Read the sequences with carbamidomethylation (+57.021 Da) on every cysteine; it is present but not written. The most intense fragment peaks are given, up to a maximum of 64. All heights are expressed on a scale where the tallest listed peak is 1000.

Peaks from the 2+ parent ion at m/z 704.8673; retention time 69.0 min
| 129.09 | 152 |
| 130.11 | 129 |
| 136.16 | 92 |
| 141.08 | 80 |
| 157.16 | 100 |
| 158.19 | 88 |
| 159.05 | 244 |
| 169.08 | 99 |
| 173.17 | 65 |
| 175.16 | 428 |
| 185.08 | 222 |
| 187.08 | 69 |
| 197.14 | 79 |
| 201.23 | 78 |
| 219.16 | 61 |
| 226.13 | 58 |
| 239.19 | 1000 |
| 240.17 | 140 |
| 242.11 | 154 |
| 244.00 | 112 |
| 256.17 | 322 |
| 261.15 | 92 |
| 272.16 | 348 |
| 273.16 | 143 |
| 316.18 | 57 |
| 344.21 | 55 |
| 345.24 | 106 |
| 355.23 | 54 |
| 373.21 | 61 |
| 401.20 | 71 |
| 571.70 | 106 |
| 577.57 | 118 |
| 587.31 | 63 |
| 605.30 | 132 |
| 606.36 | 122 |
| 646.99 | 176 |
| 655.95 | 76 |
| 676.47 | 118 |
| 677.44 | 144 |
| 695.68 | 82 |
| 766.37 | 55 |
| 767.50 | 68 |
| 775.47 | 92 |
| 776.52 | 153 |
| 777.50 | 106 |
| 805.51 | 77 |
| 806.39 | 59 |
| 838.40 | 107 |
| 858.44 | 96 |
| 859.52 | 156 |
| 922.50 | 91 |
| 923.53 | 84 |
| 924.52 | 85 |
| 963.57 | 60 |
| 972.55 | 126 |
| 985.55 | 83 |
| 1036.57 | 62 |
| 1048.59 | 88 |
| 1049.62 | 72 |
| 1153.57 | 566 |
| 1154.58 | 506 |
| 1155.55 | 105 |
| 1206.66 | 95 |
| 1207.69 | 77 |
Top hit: VRPAFAYWGWR - 0.99
PTMs: none
Chemical formula: C70H93N19O13
Calculated monoisotopic mass: 1407.7200 Da
Mass error: +0.0 ppm
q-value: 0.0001
Observed mass: 1407.720 Da
Fragment annotation:
| 129.09 | 152 | [unknown]
| 130.11 | 129 | [unknown]
| 136.16 | 92 | [Y immonium]
| 141.08 | 80 | [unknown]
| 157.16 | 100 | [y1-H2O]
| 158.19 | 88 | [unknown]
| 159.05 | 244 | [W immonium]
| 169.08 | 99 | [unknown]
| 173.17 | 65 | [unknown]
| 175.16 | 428 | [y1]
| 185.08 | 222 | [unknown]
| 187.08 | 69 | [unknown]
| 197.14 | 79 | [unknown]
| 201.23 | 78 | [unknown]
| 219.16 | 61 | [unknown]
| 226.13 | 58 | [unknown]
| 239.19 | 1000 | [b2-NH3]
| 240.17 | 140 | [unknown]
| 242.11 | 154 | [unknown]
| 244.00 | 112 | [unknown]
| 256.17 | 322 | [b2]
| 261.15 | 92 | [unknown]
| 272.16 | 348 | [unknown]
| 273.16 | 143 | [unknown]
| 316.18 | 57 | [unknown]
| 344.21 | 55 | [y2-NH3]
| 345.24 | 106 | [unknown]
| 355.23 | 54 | [unknown]
| 373.21 | 61 | [unknown]
| 401.20 | 71 | [y3-NH3]
| 571.70 | 106 | [unknown]
| 577.57 | 118 | [y9++]
| 587.31 | 63 | [y4-NH3]
| 605.30 | 132 | [unknown]
| 606.36 | 122 | [unknown]
| 646.99 | 176 | [unknown]
| 655.95 | 76 | [unknown]
| 676.47 | 118 | [unknown]
| 677.44 | 144 | [unknown]
| 695.68 | 82 | [prec-H2O++]
| 766.37 | 55 | [unknown]
| 767.50 | 68 | [y5]
| 775.47 | 92 | [unknown]
| 776.52 | 153 | [unknown]
| 777.50 | 106 | [unknown]
| 805.51 | 77 | [b7]
| 806.39 | 59 | [unknown]
| 838.40 | 107 | [y6]
| 858.44 | 96 | [unknown]
| 859.52 | 156 | [unknown]
| 922.50 | 91 | [unknown]
| 923.53 | 84 | [unknown]
| 924.52 | 85 | [unknown]
| 963.57 | 60 | [a8]
| 972.55 | 126 | [unknown]
| 985.55 | 83 | [y7]
| 1036.57 | 62 | [unknown]
| 1048.59 | 88 | [b9]
| 1049.62 | 72 | [b9 M+1]
| 1153.57 | 566 | [y9]
| 1154.58 | 506 | [y9 M+1]
| 1155.55 | 105 | [unknown]
| 1206.66 | 95 | [a10]
| 1207.69 | 77 | [unknown]

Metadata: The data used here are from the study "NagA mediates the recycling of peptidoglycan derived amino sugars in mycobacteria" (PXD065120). The specimen is from Mycolicibacterium smegmatis. Experimental condition: material: whole cells; medium: Middlebrook 7H9; time: mid-exponential phase (OD600 0.8); genotype: wild type. Proteins were subjected to digestion with trypsin. Instrument used: Orbitrap Fusion. MS2 resolution: low (0.5 m/z tolerance).